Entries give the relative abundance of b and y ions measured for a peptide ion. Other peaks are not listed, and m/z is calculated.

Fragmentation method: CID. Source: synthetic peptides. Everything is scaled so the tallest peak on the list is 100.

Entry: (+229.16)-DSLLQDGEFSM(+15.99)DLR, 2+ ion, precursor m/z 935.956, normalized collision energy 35
288.203 = 26 = y2
345.197 = 10 = b1
403.230 = 1 = y3
432.229 = 5 = b2
545.313 = 10 = b3
637.297 = 2 = y5
658.397 = 14 = b4
720.345 = 5 = y12++
784.366 = 8 = y6
786.456 = 12 = b5
901.483 = 100 = b6
913.408 = 4 = y7
958.504 = 2 = b7
970.430 = 61 = y8
1085.457 = 6 = y9
1087.547 = 17 = b8
1213.515 = 6 = y10
1234.615 = 9 = b9
1321.647 = 3 = b10
1326.599 = 7 = y11
1439.683 = 2 = y12
1468.683 = 2 = b11
1526.716 = 13 = y13
1583.710 = 40 = b12
1696.794 = 4 = b13

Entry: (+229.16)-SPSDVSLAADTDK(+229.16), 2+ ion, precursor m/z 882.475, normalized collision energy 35
317.202 = 17 = b1
376.276 = 64 = y1
481.771 = 1 = y7++
491.303 = 5 = y2
501.287 = 3 = b3
574.822 = 2 = y9++
592.350 = 65 = y3
616.314 = 100 = b4
707.377 = 16 = y4
715.382 = 18 = b5
724.378 = 5 = y12++
778.414 = 23 = y5
802.414 = 14 = b6
849.452 = 37 = y6
915.498 = 12 = b7
962.536 = 10 = y7
986.536 = 19 = b8
1049.568 = 28 = y8
1057.573 = 10 = b9
1148.636 = 72 = y9
1172.600 = 62 = b10
1263.663 = 2 = y10
1273.647 = 3 = b11
1350.695 = 1 = y11
1388.674 = 60 = b12
1447.748 = 40 = y12

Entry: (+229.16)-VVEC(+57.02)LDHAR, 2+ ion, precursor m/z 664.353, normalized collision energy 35
246.156 = 2 = y2
329.239 = 9 = b1
383.215 = 70 = y3
428.307 = 6 = b2
498.242 = 2 = y4
541.779 = 6 = b7++
557.350 = 11 = b3
577.297 = 5 = b8++
611.326 = 4 = y5
717.380 = 3 = b4
771.357 = 10 = y6
830.464 = 3 = b5
900.399 = 8 = y7
945.491 = 100 = b6
999.468 = 18 = y8
1082.550 = 4 = b7
1153.587 = 8 = b8

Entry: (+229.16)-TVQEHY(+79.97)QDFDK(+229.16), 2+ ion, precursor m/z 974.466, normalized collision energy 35
331.218 = 12 = b1
376.276 = 99 = y1
412.727 = 4 = b5++
430.286 = 17 = b2
491.303 = 8 = y2
558.345 = 26 = b3
562.747 = 1 = y6++
598.271 = 2 = b7++
631.276 = 2 = y7++
638.371 = 100 = y3
655.784 = 4 = b8++
687.387 = 43 = b4
695.798 = 4 = y8++
729.319 = 3 = b9++
753.398 = 13 = y4
759.827 = 3 = y9++
786.832 = 6 = b10++
809.361 = 11 = y10++
824.446 = 24 = b5
881.457 = 16 = y5
1067.476 = 12 = b6
1124.486 = 19 = y6
1195.535 = 9 = b7
1261.545 = 29 = y7
1310.562 = 85 = b8
1390.588 = 3 = y8
1457.630 = 13 = b9
1518.646 = 1 = y9
1572.657 = 89 = b10
1617.715 = 6 = y10

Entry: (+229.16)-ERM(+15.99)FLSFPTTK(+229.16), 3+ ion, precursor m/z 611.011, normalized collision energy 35
338.216 = 38 = y4++
376.276 = 12 = y1
477.323 = 25 = y2
505.271 = 25 = b6++
578.371 = 50 = y3
675.424 = 100 = y4

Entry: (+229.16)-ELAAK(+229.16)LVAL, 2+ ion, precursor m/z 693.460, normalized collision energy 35
359.213 = 7 = b1
472.297 = 9 = b2
486.318 = 25 = b5++
543.334 = 62 = b3
592.394 = 100 = b7++
614.371 = 5 = b4
627.913 = 57 = b8++
772.549 = 3 = y5
843.586 = 5 = y6
914.624 = 7 = y7
1027.708 = 7 = y8

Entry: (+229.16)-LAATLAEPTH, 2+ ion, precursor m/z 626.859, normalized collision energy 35
257.124 = 4 = y2
343.254 = 5 = b1
354.177 = 37 = y3
414.291 = 3 = b2
483.220 = 3 = y4
485.328 = 4 = b3
554.257 = 5 = y5
586.376 = 11 = b4
667.341 = 2 = y6
699.460 = 20 = b5
768.389 = 2 = y7
770.497 = 22 = b6
839.426 = 2 = y8
899.540 = 100 = b7
910.463 = 5 = y9
996.593 = 3 = b8
1097.640 = 23 = b9

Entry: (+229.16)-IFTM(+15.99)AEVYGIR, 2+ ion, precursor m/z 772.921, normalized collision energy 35
288.203 = 2 = y2
343.254 = 71 = b1
345.224 = 12 = y3
490.323 = 33 = b2
508.288 = 17 = y4
591.370 = 25 = b3
601.797 = 5 = y10++
607.356 = 100 = y5
736.399 = 16 = y6
738.406 = 13 = b4
807.436 = 19 = y7
809.443 = 9 = b5
938.485 = 49 = b6
954.471 = 14 = y8
1037.554 = 28 = b7
1055.519 = 28 = y9
1200.617 = 15 = b8
1202.587 = 68 = y10
1257.639 = 11 = b9
1370.723 = 20 = b10

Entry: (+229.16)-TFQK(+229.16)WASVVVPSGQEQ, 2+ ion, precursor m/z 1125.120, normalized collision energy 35
331.218 = 2 = b1
645.284 = 62 = y6
703.913 = 13 = b8++
744.352 = 17 = y7
753.448 = 20 = b9++
802.982 = 36 = b10++
843.421 = 3 = y8
851.508 = 2 = b11++
886.481 = 1 = y14++
895.024 = 4 = b12++
923.535 = 2 = b13++
942.489 = 1 = y9
960.015 = 1 = y15++
963.603 = 5 = b4
987.564 = 9 = b14++
1029.521 = 2 = y10
1052.086 = 20 = b15++
1100.558 = 1 = y11
1149.682 = 6 = b5
1220.719 = 11 = b6
1307.751 = 7 = b7
1406.820 = 17 = b8
1505.888 = 37 = b9
1604.956 = 100 = b10

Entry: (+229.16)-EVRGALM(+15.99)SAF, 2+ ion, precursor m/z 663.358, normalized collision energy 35
237.123 = 3 = y2
359.213 = 39 = b1
371.724 = 5 = b5++
428.266 = 14 = b6++
458.281 = 9 = b2
471.191 = 5 = y4
484.255 = 3 = y9++
501.784 = 36 = b7++
545.300 = 52 = b8++
580.818 = 100 = b9++
584.275 = 3 = y5
614.382 = 19 = b3
655.312 = 18 = y6
742.441 = 8 = b5
855.525 = 12 = b6
868.435 = 4 = y8
967.503 = 25 = y9
1002.560 = 5 = b7
1089.592 = 3 = b8
1160.630 = 3 = b9

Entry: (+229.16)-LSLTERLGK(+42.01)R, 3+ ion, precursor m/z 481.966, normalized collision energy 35
175.119 = 9 = y1
258.169 = 3 = y4++
336.219 = 45 = y5++
343.254 = 6 = b1
345.224 = 3 = y2
400.741 = 4 = y6++
402.246 = 31 = y3
430.286 = 17 = b2
451.264 = 6 = y7++
465.285 = 30 = b6++
507.806 = 4 = y8++
515.330 = 36 = y4
521.827 = 4 = b7++
543.370 = 23 = b3
550.337 = 12 = b8++
551.322 = 14 = y9++
635.390 = 50 = b9++
644.418 = 100 = b4
773.461 = 15 = b5